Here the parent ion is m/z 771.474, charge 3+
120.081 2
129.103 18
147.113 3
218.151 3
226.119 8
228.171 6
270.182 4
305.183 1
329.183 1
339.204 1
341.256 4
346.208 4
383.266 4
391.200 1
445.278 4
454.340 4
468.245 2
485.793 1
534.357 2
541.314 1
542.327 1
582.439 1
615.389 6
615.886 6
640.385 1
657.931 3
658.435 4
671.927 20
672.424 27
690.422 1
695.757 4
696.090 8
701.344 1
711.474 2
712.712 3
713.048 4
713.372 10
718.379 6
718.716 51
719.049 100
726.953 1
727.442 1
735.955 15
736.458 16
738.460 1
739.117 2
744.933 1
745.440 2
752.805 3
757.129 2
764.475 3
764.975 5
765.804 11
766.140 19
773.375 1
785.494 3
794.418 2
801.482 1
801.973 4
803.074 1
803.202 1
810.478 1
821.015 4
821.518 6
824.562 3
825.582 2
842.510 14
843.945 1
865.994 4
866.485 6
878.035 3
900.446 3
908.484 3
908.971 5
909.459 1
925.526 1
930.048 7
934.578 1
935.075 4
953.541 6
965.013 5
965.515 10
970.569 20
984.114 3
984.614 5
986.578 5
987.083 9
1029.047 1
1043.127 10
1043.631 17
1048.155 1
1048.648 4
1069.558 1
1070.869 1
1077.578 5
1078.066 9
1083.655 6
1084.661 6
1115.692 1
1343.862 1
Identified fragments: 147.113: y(1) | 218.151: y(2) | 346.208: y(3) | 445.278: y(4) | 785.494: y(7) | 842.510: y(8) | 970.569: y(9) | 485.793: y(9)^2 | 1083.655: y(10) | 542.327: y(10)^2 | 744.933: y(13)^2 | 801.482: y(14)^2 | 865.994: y(15)^2 | 930.048: y(16)^2 | 986.578: y(17)^2 | 1043.127: y(18)^2 | 695.757: y(18)^3 | 228.171: b(2) | 341.256: b(3) | 454.340: b(4) | 582.439: b(5) | 711.474: b(6) | 824.562: b(7) | 615.389: b(10)^2 | 671.927: b(11)^2 | 735.955: b(12)^2 | 764.475: b(13)^2 | 821.015: b(14)^2 | 878.035: b(15)^2 | 934.578: b(16)^2 | 984.114: b(17)^2 | 1048.155: b(18)^2 | 129.103: y(1)-H2O | 329.183: y(3)-NH3 | 953.541: y(9)-NH3 | 726.953: b(12)-H2O^2 | 727.442: b(12)-NH3^2 | 765.804: precursor-NH3^3 | 391.200: internal NYI | 615.886: b(10)^2 iso1 | 672.424: b(11)^2 iso1 | 696.090: y(18)^3 iso1 | 736.458: b(12)^2 iso1 | 745.440: y(13)^2 iso1 | 764.975: b(13)^2 iso1 | 766.140: precursor-NH3^3 iso1 | 821.518: b(14)^2 iso1 | 984.614: b(17)^2 iso1 | 987.083: y(17)^2 iso1 | 1043.631: y(18)^2 iso1 | 1084.661: y(10) iso1
Candidate sequences:
#1 VKLIKEIKNYIQGINLVQAK | very high, 99%
PTMs: none
Share of listed intensity explained: 53%
Cleavages seen: 16 of 19
Neutral mass: 2311.400 Da
Order taken from the database: V1-K2, K8-Y10

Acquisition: The sample under study is from Homo sapiens. Proteins were subjected to digestion with trypsin. Precursors were fragmented using HCD.